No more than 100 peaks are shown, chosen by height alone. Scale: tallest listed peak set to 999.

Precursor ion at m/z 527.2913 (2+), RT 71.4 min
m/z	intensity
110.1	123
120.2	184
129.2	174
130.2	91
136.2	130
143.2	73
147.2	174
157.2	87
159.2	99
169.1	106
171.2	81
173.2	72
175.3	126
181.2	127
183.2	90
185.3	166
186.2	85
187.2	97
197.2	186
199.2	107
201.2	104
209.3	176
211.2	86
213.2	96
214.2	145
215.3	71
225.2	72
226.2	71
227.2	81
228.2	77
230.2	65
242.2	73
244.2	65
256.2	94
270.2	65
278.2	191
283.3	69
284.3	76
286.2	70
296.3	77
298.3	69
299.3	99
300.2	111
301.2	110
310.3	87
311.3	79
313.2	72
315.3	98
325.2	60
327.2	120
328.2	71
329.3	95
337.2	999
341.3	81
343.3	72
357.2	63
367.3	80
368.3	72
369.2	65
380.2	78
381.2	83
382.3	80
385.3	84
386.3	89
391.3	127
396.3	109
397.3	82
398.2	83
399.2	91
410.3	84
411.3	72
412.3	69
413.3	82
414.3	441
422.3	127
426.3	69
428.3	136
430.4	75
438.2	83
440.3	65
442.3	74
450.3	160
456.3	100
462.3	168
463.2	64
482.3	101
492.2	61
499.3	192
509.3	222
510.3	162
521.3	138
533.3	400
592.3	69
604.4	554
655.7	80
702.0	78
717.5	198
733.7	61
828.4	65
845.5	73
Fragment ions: y1 at 147.2, y2 at 278.2, y3 at 391.3, y4 at 462.3, y5 at 533.3, y6 at 604.4, y7 at 717.5, y8 at 845.5, b2 at 209.3, b3 at 337.2, b4 at 450.3, b5 at 521.3, b6 at 592.3, y1-H2O at 129.2, y8-NH3 at 828.4, a2 at 181.2, a4 at 422.3, y4+i at 463.2
Peptide call: [-17.0265]-QPQLAAALMK
Assignment confidence: very high, 99%
Competing matches: nothing close
PTMs: cyclisation to pyroglutamate on the N-terminus; Elemental formula: C47H80N12O13S; Precursor error: -0.8 ppm; Matched intensity: 33%; Bond coverage: 8 of 9; Precursor neutral mass: 1052.568 Da

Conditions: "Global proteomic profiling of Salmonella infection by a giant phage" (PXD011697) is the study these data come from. Experimental condition: organism: Salmonella enterica serovar Typhimurium; material: cells; medium: M9CA medium with glucose. Digested with trypsin. The instrument was Orbitrap Fusion Lumos. Fragment m/z values are accurate only to about 0.5.